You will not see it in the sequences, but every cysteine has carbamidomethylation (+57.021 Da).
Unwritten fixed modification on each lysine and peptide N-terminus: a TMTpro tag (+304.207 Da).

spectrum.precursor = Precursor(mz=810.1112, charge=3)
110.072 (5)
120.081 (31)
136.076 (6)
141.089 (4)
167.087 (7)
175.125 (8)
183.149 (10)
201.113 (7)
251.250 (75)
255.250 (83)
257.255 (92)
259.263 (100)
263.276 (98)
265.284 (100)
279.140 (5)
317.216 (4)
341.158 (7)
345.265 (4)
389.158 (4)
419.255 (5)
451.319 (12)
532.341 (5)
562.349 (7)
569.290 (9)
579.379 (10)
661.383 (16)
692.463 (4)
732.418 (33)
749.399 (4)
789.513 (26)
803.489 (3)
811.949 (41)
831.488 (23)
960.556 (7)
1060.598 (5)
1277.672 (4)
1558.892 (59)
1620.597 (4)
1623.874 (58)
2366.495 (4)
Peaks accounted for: y1 +K at 451.319, y2 +Q at 579.379, y3 +L at 692.463, y4 +P at 789.513, b1 +N at 419.255, b2 +L at 532.341, b3 +E at 661.383, b4 +A at 732.418, b5 +V at 831.488, b7 +QT at 1060.598, y2-17 at 562.349, a5 at 803.489, F immonium at 120.081
Assignment: NLEAVQTDFSTEPLQK, 99%
Modified residues: only the fixed ones | Mass error: -1.0 ppm | Explained intensity: 18% | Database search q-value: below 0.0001 | Source protein: Prolactin regulatory element-binding protein (Preb, G3GXS8) | Organism: Cricetulus griseus | Stretches of unproven order: Q6-T7, D8-E12

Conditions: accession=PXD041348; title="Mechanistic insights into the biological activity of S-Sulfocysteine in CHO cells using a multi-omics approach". The sample is from Cricetulus griseus. The sample: run type: fraction series; strain: CHO-K1 GS; material: cells; extract: tryptic peptides, high pH reversed-phase fraction; fraction: fraction 3. The peptides result from digestion with trypsin. Run on timsTOF Pro.